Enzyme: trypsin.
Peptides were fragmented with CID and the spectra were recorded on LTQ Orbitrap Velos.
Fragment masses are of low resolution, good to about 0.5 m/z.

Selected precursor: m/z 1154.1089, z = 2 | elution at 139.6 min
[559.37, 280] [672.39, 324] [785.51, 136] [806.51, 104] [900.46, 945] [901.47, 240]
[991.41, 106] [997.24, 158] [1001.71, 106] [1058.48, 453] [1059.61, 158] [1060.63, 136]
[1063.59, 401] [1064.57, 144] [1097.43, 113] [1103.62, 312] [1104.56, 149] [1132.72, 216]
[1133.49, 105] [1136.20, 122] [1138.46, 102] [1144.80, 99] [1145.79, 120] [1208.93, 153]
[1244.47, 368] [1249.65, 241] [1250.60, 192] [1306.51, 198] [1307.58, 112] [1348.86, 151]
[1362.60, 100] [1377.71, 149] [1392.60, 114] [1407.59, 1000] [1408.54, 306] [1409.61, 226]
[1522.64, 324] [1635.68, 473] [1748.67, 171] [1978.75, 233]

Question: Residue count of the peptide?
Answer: 18 residues in total.

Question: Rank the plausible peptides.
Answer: {"(tmt)-VTEILDYWGANSGPLTWR": "99%"}

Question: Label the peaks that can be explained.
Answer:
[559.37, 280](b3) [672.39, 324](y5 or b4) [785.51, 136](b5) [806.51, 104](n/a) [900.46, 945](b6) [901.47, 240](b6+i)
[991.41, 106](n/a) [997.24, 158](n/a) [1001.71, 106](y9) [1058.48, 453](y10) [1059.61, 158](y10+i) [1060.63, 136](n/a)
[1063.59, 401](b7) [1064.57, 144](b7+i) [1097.43, 113](n/a) [1103.62, 312](n/a) [1104.56, 149](n/a) [1132.72, 216](n/a)
[1133.49, 105](n/a) [1136.20, 122](n/a) [1138.46, 102](n/a) [1144.80, 99](precursor-H2O^2) [1145.79, 120](n/a) [1208.93, 153](n/a)
[1244.47, 368](y11) [1249.65, 241](b8) [1250.60, 192](b8+i) [1306.51, 198](b9) [1307.58, 112](b9+i) [1348.86, 151](n/a)
[1362.60, 100](n/a) [1377.71, 149](b10) [1392.60, 114](n/a) [1407.59, 1000](y12) [1408.54, 306](y12+i) [1409.61, 226](n/a)
[1522.64, 324](y13) [1635.68, 473](y14) [1748.67, 171](y15) [1978.75, 233](y17)

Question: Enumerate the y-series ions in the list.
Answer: y9, y10, y11, y12, y13, y14, y15 and y17.

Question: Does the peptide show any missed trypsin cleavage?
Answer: None were missed.

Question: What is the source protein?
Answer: Conserved oligomeric Golgi complex subunit 4 (Cog4, Q8R1U1), residues 742 to 759.

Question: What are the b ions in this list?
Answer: b3, b5, b6, b7, b8, b9 and b10.